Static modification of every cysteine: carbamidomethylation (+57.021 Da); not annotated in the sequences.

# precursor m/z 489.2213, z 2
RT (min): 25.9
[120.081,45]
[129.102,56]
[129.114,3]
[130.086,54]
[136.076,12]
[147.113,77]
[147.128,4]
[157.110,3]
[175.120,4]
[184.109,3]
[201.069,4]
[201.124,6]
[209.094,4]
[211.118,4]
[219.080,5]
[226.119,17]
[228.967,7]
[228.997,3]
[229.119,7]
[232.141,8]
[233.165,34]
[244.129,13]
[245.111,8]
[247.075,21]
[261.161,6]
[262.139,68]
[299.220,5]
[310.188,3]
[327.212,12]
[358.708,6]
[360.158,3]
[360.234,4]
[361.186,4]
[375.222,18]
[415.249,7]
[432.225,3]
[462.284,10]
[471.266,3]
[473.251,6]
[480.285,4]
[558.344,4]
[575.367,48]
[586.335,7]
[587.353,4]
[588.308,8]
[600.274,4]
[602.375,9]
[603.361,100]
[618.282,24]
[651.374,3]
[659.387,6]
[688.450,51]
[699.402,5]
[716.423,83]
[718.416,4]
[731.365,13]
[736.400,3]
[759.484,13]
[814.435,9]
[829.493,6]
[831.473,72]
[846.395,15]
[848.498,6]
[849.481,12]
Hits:
#1 MDIEGAEGR (prob. 90%)
Formula: C38H64N12O16S | Calculated monoisotopic mass: 976.4284 Da | Error: -0.4 ppm | Intensity explained: 10% | Bonds covered: 7 of 8 | Order not shown by the fragments: E4-G5
Interpreted peaks: 129.11 -> imm R, 157.11 -> y1-H2O, 175.12 -> y1, 219.08 -> a2, 232.14 -> y2, 247.08 -> b2, 360.16 -> b3, 361.19 -> y3, 432.23 -> y4, 600.27 -> y6-H2O, 618.28 -> y6, 731.37 -> y7, 846.40 -> y8

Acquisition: Sample conditions: organism: Metallosphaera javensis; material: whole cells; treatment: none (host monoculture). The digestion used trypsin. Run on Orbitrap Exploris 480, fragmented with HCD.